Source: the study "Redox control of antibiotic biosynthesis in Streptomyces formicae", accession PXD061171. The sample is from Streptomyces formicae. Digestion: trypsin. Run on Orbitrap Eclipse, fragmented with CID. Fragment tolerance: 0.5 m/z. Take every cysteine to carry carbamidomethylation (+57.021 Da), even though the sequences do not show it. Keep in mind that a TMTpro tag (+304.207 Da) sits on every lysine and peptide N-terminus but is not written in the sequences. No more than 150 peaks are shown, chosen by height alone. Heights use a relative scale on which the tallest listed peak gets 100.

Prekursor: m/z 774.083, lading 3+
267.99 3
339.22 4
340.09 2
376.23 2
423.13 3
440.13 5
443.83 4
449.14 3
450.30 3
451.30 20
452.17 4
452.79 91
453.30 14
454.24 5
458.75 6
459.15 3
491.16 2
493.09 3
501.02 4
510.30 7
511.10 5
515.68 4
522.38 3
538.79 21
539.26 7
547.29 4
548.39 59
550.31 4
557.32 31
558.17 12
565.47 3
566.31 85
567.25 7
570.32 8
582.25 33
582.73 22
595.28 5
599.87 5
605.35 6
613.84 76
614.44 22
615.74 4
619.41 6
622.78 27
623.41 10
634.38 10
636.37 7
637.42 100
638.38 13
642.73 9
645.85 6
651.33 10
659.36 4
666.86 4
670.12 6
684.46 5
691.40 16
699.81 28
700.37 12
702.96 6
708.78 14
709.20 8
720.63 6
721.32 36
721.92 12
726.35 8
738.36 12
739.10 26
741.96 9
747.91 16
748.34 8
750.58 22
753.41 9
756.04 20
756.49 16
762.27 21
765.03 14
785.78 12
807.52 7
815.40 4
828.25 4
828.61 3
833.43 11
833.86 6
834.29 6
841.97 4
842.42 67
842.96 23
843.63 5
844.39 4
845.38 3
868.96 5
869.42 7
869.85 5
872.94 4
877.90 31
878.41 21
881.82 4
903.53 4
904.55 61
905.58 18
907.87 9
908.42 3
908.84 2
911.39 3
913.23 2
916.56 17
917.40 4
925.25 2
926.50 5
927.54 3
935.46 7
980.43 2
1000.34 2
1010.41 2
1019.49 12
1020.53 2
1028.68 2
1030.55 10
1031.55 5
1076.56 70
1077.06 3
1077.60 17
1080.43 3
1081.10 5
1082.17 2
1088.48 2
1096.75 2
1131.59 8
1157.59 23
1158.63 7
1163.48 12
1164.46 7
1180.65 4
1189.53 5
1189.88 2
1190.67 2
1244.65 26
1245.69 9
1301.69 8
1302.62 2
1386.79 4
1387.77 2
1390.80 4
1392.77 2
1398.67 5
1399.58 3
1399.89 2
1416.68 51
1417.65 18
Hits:
#1 AGNSGPGANTIGDPGLADK	almost certain, 99%
Molecular formula: C86[13C]14H164N24[15N]4O34
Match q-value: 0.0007
Protein match: Outer membrane stress sensor protease DegS (KY5_2774, A0A291Q840)
Protein positions: 478-496
Protein's organism: Streptomyces formicae
Termini: one end was not made by the enzyme
Residues whose order the peaks leave open: G2-N3, P6-G7
Annotation:
| m/z | ion |
|---|---|
| 376.23 | b1 |
| 451.30 | y1 |
| 452.17 | y1 isotope |
| 452.79 | y6^2+ |
| 538.79 | y8^2+ |
| 547.29 | b3 |
| 557.32 | b10-18^2+ |
| 566.31 | y2 |
| 567.25 | y2 isotope |
| 613.84 | b11-18^2+ |
| 619.41 | y3-18 |
| 622.78 | b11^2+ |
| 634.38 | b4 |
| 637.42 | y3 |
| 638.38 | y3 isotope |
| 645.85 | y10^2+ |
| 651.33 | b12^2+ |
| 691.40 | b5 |
| 699.81 | b13-18^2+ |
| 702.96 | y11^2+ |
| 708.78 | b13^2+ |
| 738.36 | y12^2+ |
| 750.58 | y4 |
| 785.78 | b15^2+ |
| 807.52 | y5 |
| 815.40 | y14^2+ |
| 833.43 | b16-18^2+ |
| 842.42 | b16^2+ |
| 877.90 | b17^2+ |
| 904.55 | y6 |
| 905.58 | y6 isotope |
| 916.56 | b8 |
| 917.40 | b8 isotope |
| 1019.49 | y7 |
| 1020.53 | y7 isotope |
| 1030.55 | b9 |
| 1031.55 | b9 isotope |
| 1076.56 | y8 |
| 1131.59 | b10 |
| 1244.65 | b11 |
| 1245.69 | b11 isotope |
| 1301.69 | b12 |
| 1302.62 | b12 isotope |
| 1416.68 | b13 |
| 1417.65 | b13 isotope |